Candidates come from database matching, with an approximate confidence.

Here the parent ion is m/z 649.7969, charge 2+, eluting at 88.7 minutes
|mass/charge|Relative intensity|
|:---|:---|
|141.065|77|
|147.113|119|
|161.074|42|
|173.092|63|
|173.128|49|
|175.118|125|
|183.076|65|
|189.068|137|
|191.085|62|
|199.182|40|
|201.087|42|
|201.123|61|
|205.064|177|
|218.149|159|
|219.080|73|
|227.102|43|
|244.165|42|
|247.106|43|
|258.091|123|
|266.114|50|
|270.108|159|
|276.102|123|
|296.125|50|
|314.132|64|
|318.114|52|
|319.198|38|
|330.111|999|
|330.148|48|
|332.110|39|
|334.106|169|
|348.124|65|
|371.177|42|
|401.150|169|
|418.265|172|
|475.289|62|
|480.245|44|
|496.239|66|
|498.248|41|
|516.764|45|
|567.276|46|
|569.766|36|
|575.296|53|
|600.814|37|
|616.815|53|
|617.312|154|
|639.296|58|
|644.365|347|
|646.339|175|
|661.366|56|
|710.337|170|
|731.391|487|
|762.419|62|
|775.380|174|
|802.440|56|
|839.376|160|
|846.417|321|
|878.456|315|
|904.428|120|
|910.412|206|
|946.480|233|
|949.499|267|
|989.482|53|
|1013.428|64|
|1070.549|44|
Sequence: GMSLAEASVM[Oxidation]MR
Confidence: 0.50
Other possibilities: GMSLAEASVMM[Oxidation]R, probability 0.50
Source protein: Peptidase S41 (B9G79_17455, A0A1Z3NCR2)
Residues: 146-157
Neutral mass: 1297.579 Da
Peak annotations for the first candidate: 161.074 (a2); 175.118 (y1); 189.068 (b2); 258.091 (b3-H2O); 276.102 (b3); 371.177 (b4-H2O); 575.296 (y5-CH4SO); 639.296 (y5); 646.339 (y6-CH4SO); 710.337 (y6); 775.380 (y7-CH4SO); 839.376 (y7); 846.417 (b9); 910.412 (y8)
Looks chimeric with: EAM[Oxidation]AFSPESLAK (2+), giving 147.113 (y1); 201.087 (b2); 218.149 (y2); 348.124 (b3); 418.265 (y4); 644.365 (y6); 731.391 (y7); 878.456 (y8); 949.499 (y9)

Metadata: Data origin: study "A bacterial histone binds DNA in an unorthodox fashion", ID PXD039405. Sample details: organism: Bdellovibrio bacteriovorus; material: cells; extract: whole cell extract; method: Q Exactive, HCD, 120 min gradient. Digestion: trypsin. Fragmentation was carried out by HCD.